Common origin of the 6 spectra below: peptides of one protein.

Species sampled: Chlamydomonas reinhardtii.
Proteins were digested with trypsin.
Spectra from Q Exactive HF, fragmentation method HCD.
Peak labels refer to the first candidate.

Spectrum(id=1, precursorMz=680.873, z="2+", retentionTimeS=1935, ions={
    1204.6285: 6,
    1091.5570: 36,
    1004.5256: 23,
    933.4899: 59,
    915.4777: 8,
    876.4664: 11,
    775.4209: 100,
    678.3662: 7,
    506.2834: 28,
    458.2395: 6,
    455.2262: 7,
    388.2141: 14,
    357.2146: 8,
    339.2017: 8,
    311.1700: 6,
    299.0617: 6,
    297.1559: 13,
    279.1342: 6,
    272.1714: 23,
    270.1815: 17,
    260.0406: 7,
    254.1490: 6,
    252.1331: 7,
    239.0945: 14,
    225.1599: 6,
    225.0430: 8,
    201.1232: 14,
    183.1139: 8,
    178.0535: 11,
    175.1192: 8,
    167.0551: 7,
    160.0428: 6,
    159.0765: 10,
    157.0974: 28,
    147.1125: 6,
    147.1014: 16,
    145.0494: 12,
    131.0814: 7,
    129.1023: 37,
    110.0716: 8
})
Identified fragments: Imm-H 110.0716, a2+ 129.1023, int SA-CO 131.0814, b2+ 157.0974, int SA 159.0765, y1+ 175.1192, int LS-H2O 183.1139, int LS 201.1232, b3+ 270.1815, y2+ 272.1714, b4-H2O+ 339.2017, b4+ 357.2146, y7++ 388.2141, y9-H2O++ 458.2395, y4+ 506.2834, y6+ 678.3662, y7+ 775.4209, y8+ 876.4664, y9-H2O+ 915.4777, y9+ 933.4899, y10+ 1004.5256, y11+ 1091.5570
Candidate sequences:
1. GVLSAGTPTAPHPR [almost certain, 99%]

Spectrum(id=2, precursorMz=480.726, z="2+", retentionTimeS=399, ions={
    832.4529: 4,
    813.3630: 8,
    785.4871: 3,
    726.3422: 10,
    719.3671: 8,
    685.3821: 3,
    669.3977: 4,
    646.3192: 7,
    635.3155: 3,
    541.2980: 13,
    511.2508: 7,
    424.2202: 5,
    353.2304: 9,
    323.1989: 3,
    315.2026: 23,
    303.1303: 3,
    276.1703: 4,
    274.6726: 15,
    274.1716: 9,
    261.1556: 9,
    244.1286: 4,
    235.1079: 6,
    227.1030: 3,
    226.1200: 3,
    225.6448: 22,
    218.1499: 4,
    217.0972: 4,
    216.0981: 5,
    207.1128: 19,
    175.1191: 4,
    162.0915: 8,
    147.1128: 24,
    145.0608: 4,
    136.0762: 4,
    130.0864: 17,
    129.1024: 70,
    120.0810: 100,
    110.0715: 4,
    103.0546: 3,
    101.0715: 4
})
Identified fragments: Imm-Q 101.0715, Imm-F 120.0810, y1-H2O+ 129.1024, y1-NH3+ 130.0864, Imm-Y 136.0762, y1+ 147.1128, a2+ 207.1128, int SQ 216.0981, b2-H2O+ 217.0972, b2+ 235.1079, y2-NH3+ 244.1286, y2+ 261.1556, int SSQ 303.1303, y3+ 424.2202, y4+ 511.2508, y6+ 726.3422
Candidate sequences:
1. FSSQSYNK [almost certain, 99%]
Probable co-eluting peptide: SGFKPEPAK (2+), giving b2+ 145.0608, y2+ 218.1499, y3+ 315.2026, y5+ 541.2980, b6+ 646.3192, y6+ 669.3977

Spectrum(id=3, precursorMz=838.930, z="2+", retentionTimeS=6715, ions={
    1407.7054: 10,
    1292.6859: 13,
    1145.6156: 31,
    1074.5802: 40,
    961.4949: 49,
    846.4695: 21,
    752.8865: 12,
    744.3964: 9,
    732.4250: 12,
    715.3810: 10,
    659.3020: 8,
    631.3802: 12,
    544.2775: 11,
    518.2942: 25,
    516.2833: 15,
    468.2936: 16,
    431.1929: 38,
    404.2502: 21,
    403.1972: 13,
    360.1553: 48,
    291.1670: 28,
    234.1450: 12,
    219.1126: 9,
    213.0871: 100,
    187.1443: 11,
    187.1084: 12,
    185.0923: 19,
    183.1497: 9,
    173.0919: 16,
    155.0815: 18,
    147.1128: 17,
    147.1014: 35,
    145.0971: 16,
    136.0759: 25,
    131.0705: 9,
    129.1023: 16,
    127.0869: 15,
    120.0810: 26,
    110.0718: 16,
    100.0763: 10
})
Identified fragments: Imm-F 120.0810, y1-H2O+ 129.1023, a2+ 145.0971, y1+ 147.1128, b2-H2O+ 155.0815, b2+ 173.0919, int PD-CO 185.0923, int PD 213.0871, int FA 219.1126, y2+ 234.1450, y3+ 291.1670, int PDF 360.1553, y4+ 404.2502, int PDFA 431.1929, y5+ 518.2942, int PDFAL 544.2775, y6+ 631.3802, int PDFALD 659.3020, y7+ 732.4250, y14++ 752.8865, y8+ 846.4695, y9+ 961.4949, y10+ 1074.5802, y11+ 1145.6156, y12+ 1292.6859, y13+ 1407.7054
Candidate sequences:
1. ATPDFALDNTLNLGSK [almost certain, 99%]

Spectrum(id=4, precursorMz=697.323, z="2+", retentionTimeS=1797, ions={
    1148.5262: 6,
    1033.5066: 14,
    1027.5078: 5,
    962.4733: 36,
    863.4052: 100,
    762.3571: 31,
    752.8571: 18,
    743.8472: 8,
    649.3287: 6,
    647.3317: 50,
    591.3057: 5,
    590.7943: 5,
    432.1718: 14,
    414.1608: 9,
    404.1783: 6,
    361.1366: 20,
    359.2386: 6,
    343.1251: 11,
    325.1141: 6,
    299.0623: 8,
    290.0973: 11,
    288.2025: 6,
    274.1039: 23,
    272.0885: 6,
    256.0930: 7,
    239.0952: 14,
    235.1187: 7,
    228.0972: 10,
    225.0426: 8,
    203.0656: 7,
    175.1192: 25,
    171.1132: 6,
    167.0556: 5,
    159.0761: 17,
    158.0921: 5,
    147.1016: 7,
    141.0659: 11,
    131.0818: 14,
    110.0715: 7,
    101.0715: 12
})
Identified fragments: a2+ 131.0818, b2-H2O+ 141.0659, y1-NH3+ 158.0921, b2+ 159.0761, int AV 171.1132, y1+ 175.1192, int SD 203.0656, b3-H2O+ 228.0972, int SDA-H2O 256.0930, int SSD-H2O 272.0885, int SDA 274.1039, y2+ 288.2025, int SSD 290.0973, b4-H2O+ 343.1251, y3+ 359.2386, b4+ 361.1366, a5+ 404.1783, b5-H2O+ 414.1608, b5+ 432.1718, y6+ 647.3317, y7+ 762.3571, y8+ 863.4052, y9+ 962.4733, y10+ 1033.5066, y11+ 1148.5262
Candidate sequences:
1. ASSDAVTDGC[Carbamidomethyl]AALR [almost certain, 99%]

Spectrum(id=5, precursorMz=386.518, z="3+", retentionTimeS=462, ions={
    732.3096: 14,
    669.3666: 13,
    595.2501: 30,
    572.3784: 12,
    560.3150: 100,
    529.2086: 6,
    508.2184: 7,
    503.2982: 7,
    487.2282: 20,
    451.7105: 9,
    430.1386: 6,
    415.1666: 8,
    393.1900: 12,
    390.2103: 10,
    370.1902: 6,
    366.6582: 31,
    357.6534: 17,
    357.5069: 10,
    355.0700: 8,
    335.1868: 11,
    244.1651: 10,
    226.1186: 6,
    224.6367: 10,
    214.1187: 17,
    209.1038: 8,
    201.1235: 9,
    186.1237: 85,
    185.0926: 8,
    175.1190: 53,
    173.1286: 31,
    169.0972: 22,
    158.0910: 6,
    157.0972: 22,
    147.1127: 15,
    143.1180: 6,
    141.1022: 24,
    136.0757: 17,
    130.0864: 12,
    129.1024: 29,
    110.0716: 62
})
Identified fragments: Imm-H 110.0716, a2+ 157.0972, y1-NH3+ 158.0910, y1+ 175.1190, b2+ 185.0926, int PAG 226.1186, y10+++ 357.5069, y6-H2O++ 357.6534, y6++ 366.6582, y3+ 393.1900, y8++ 451.7105, y9++ 487.2282, y4+ 508.2184, y5+ 595.2501, y6+ 732.3096
Candidate sequences:
1. SPAGLHSDSMR [almost certain, 99%]

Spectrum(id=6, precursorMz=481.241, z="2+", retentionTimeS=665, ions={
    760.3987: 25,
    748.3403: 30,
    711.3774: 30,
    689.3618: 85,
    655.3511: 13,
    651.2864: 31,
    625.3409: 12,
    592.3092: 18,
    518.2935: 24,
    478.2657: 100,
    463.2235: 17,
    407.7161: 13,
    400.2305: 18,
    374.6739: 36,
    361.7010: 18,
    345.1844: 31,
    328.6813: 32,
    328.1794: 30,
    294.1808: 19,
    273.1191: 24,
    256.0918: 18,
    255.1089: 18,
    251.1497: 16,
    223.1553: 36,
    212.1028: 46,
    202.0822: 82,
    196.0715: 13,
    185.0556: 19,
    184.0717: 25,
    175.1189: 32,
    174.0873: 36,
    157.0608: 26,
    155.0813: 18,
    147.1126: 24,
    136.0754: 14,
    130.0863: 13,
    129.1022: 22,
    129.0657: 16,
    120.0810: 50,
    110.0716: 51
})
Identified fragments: Imm-F 120.0810, y1-H2O+ 129.1022, y1-NH3+ 130.0863, y1+ 147.1126, a2+ 174.0873, b2-H2O+ 184.0717, b2-NH3+ 185.0556, b2+ 202.0822, int PN 212.1028, b3-H2O+ 255.1089, b3-NH3+ 256.0918, b3+ 273.1191, y2+ 294.1808, y6++ 345.1844, y4+ 478.2657, y5+ 592.3092, y6+ 689.3618, y7+ 760.3987
Candidate sequences:
1. NSAPNPSFK [almost certain, 99%]

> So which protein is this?
Fibrocystin-L (CHLRE_07g340450v5, A0A2K3DKH4).